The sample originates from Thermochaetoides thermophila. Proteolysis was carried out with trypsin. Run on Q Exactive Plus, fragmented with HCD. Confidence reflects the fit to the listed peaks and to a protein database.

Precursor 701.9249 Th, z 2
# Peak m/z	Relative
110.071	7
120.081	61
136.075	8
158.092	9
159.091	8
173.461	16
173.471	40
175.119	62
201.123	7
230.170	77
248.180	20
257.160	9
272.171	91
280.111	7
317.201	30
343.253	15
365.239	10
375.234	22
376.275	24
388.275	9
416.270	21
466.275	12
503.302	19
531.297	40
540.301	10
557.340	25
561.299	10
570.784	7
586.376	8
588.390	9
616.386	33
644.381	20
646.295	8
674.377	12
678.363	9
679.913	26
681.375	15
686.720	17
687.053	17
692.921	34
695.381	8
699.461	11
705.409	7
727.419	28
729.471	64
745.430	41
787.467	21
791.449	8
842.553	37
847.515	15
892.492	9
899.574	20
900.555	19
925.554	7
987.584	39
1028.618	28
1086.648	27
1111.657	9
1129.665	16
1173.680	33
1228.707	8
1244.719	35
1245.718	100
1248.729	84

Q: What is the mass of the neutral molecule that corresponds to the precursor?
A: The m/z less the proton mass (1.00728), all multiplied by 2, is 1401.835 Da.

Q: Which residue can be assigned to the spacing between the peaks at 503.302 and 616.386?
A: The gap amounts to 113.084; the matching residue is leucine or isoleucine (L/I) at residue mass 113.084.

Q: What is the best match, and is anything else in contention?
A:
1. [TMT6plex]-SVSLLLGETVR, 0.99

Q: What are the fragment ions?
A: intact tag at 230.170, b5 at 729.471, y1 at 175.119, y9 at 987.584, b6 at 842.553, parent-H2O++ at 692.921, b4 at 616.386, b1 at 317.201, b8 at 1028.618, y10 at 1086.648, y3 at 375.234, b2 at 416.270, y7 at 787.467, b7 at 899.574, y8 at 900.555, b3 at 503.302, b9 at 1129.665, y6 at 674.377, y5 at 561.299, a2 at 388.275, b9-H2O at 1111.657, y2-NH3 at 257.160, y1-NH3 at 158.092, a4 at 588.390

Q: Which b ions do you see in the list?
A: b1, b2, b3, b4, b5, b6, b7, b8 and b9.

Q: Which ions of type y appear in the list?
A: y1, y3, y5, y6, y7, y8, y9 and y10.